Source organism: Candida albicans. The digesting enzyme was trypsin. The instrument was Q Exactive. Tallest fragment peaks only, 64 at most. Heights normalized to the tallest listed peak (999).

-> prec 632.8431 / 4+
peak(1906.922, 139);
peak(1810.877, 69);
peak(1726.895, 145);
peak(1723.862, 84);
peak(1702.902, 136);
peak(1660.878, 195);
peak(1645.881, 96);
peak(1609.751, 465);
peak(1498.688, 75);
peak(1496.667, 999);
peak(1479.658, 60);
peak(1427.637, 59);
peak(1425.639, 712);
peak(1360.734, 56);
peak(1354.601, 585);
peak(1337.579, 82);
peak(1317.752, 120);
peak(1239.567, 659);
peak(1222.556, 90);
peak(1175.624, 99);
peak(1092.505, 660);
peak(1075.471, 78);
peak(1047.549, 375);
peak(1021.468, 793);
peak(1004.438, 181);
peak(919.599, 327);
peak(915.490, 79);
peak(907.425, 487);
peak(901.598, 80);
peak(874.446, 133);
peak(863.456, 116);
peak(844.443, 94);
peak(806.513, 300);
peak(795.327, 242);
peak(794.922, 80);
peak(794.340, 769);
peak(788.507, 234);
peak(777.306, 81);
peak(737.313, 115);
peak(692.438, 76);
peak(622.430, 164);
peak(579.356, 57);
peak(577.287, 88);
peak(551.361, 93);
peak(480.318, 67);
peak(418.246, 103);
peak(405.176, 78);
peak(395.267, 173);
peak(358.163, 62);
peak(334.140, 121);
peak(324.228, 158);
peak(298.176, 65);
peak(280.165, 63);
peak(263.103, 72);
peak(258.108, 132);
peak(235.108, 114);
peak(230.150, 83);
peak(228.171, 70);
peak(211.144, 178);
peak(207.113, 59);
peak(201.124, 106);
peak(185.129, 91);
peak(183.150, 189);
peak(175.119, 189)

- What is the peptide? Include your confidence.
  1) VKPIIAPSILAADFANLGC(cam)NC(cam)KR, very high

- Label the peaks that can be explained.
  175.119 y1, 185.129 int IA, 201.124 int SI, 211.144 b2-NH3, 228.171 b2, 235.108 int DF-CO, 258.108 int AAD, 263.103 int DF, 280.165 int PSI-H2O, 298.176 int PSI, 324.228 int PII, 334.140 int ADF, 395.267 int PIIA, 405.176 int AADF, 577.287 y4, 622.430 b6, 737.313 y5, 788.507 b8-H2O, 794.340 y6, 806.513 b8, 907.425 y7, 919.599 b9, 1004.438 y8-NH3, 1021.468 y8, 1075.471 y9-NH3, 1092.505 y9, 1222.556 y10-NH3, 1239.567 y10, 1337.579 y11-NH3, 1354.601 y11, 1425.639 y12, 1479.658 y13-NH3, 1496.667 y13, 1609.751 y14, 1906.922 y17

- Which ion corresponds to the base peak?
  The signal at m/z 1496.667 is annotated y13: the last 13 residues (AADFANLGCNCKR), charge 1+.

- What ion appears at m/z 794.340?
  That's y6 at m/z 794.340, in other words the last 6 residues (GCNCKR), charge 1+.

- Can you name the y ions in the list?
  y1, y4, y5, y6, y7, y8, y9, y10, y11, y12, y13, y14 and y17.

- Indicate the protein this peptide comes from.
  Ribulose-phosphate 3-epimerase (CAALFM_C700150WA, A0A1D8PQI4), residues 2 to 24.